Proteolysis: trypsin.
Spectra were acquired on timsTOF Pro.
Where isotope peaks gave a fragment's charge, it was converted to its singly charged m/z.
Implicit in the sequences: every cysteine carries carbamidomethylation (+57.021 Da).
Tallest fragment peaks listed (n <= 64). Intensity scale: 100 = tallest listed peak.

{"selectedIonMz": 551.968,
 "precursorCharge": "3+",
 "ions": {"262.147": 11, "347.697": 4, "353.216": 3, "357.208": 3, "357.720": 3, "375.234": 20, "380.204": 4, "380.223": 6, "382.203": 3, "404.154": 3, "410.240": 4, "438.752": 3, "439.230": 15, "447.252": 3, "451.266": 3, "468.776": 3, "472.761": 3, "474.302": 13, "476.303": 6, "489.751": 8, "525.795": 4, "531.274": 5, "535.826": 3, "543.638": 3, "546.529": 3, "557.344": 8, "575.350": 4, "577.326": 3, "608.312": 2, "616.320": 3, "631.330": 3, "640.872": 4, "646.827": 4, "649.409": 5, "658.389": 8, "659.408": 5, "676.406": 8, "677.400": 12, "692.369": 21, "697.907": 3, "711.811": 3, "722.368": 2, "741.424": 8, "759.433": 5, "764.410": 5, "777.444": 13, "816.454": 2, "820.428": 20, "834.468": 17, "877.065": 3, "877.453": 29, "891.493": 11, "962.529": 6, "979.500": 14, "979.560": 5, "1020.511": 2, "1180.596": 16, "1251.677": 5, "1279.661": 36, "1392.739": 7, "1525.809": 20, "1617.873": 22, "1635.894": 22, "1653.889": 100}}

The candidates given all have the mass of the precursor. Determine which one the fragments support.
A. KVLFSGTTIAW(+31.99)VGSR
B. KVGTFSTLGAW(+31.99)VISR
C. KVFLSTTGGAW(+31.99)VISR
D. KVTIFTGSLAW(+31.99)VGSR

C

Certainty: 90%
Labelled peaks:
- 262.147: y2
- 375.234: b3
- 380.223: b7-H2O++
- 382.203: y6++
- 404.154: internal GGAW(+31.99)
- 439.230: y8++
- 472.761: b10-H2O++
- 474.302: y4
- 489.751: y9++
- 531.274: y10-H2O++
- 557.344: b5-H2O
- 575.350: b5
- 631.330: b12-H2O++
- 658.389: b6-H2O
- 676.406: b6
- 692.369: y5
- 759.433: b7-H2O
- 777.444: b7
- 816.454: b8-H2O
- 820.428: y7
- 834.468: b8
- 877.453: y8
- 891.493: b9
- 962.529: b10
- 1180.596: b11
- 1279.661: b12
- 1392.739: b13
- 1525.809: y14
- 1653.889: p